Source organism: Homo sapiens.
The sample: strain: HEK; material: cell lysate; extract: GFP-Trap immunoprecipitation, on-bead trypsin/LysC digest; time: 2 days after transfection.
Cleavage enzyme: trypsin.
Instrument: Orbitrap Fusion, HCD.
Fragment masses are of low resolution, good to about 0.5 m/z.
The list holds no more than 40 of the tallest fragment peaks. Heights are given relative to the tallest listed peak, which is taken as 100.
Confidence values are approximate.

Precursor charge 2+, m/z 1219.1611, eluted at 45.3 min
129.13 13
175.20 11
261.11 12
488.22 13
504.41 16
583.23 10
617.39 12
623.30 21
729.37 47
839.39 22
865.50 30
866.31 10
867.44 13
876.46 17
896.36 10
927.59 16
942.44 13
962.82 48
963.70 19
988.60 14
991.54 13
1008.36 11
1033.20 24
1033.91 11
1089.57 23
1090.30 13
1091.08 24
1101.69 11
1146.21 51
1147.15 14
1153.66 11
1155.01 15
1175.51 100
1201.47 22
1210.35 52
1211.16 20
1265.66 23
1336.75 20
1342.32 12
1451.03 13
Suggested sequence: KELHDSEGQQLALNKEIMILK
Match confidence: almost certain, 99%
Modified residues: none; Error: +1.2 ppm; Intensity explained: 45%; Bond coverage: 11 of 20; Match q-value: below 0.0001; Precursor neutral mass: 2436.308 Da
Ions assigned:
ion	m/z
y4	504.41
y5	617.39
y8	988.60
y9	1101.69
y19 2+	1091.08
b5	623.30
b7	839.39
b8	896.36
b11	1265.66
b12	1336.75
b18 2+	1033.20
b19 2+	1089.57
y1-H2O	129.13
y6-NH3	729.37
b20 2+ or y20-H2O 2+	1146.21
precursor-H2O 2+	1210.35